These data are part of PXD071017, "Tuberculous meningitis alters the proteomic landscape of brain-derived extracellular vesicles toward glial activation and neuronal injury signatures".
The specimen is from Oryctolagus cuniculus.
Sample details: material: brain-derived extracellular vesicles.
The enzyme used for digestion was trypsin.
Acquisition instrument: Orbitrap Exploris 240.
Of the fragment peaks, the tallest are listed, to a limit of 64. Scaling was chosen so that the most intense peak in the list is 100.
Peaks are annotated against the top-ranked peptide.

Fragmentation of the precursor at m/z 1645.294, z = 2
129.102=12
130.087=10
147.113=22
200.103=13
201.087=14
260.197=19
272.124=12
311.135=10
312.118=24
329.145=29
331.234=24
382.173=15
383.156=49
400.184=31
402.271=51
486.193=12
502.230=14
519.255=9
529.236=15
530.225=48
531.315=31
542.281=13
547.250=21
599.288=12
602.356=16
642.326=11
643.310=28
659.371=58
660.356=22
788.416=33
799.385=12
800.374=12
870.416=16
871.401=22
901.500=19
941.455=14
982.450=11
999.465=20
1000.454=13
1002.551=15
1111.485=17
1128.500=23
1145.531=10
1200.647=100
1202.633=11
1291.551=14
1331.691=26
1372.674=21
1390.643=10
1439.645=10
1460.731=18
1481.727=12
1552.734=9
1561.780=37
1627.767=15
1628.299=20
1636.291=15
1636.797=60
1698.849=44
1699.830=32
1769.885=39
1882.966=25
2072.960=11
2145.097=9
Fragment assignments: 147.113 y1 +K, 260.197 y2 +I, 331.234 y3 +A, 402.271 y4 +A, 531.315 y5 +E, 602.356 y6 +A, 659.371 y7 +G, 788.416 y8 +E, 901.500 y9 +L, 1002.551 y10 +T, 1200.647 y12 +PT, 1331.691 y13 +M, 1460.731 y14 +E, 1561.780 y15 +T, 1698.849 y16 +H, 1769.885 y17 +A, 1882.966 y18 +L, 2145.097 y20 +YV, 200.103 b2 +QA, 329.145 b3 +E, 400.184 b4 +A, 547.250 b5 +F, 1145.531 b10, 129.102 y1-H2O, 130.087 y1-NH3, 311.135 b3-H2O, 312.118 b3-NH3, 382.173 b4-H2O, 383.156 b4-NH3, 529.236 b5-H2O, 530.225 b5-NH3, 642.326 b6-H2O, 643.310 b6-NH3, 870.416 b8-H2O, 871.401 b8-NH3, 999.465 b9-NH3, 1128.500 b10-NH3, 1291.551 b11-NH3, 1390.643 b12-NH3, 2072.960 b18-NH3, 519.255 a5, 1636.291 prec-H2O^2, 1636.797 prec-NH3^2, 201.087 internal AE, 272.124 internal AEA, 486.193 internal NNQE, 542.281 internal PTTLE
Assignment: QAEAFLNNQEYVLAHTEMPTTLEGAEAAIK
Reliability: high
Modified residues: none | Formula: C144H225N37O49S | Intensity explained: 82% | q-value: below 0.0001 | Organism: Oryctolagus cuniculus | Observed mass: 3288.573 Da | Stretches of unproven order: Q1-A2, L6-E10, Y11-V12, P19-T20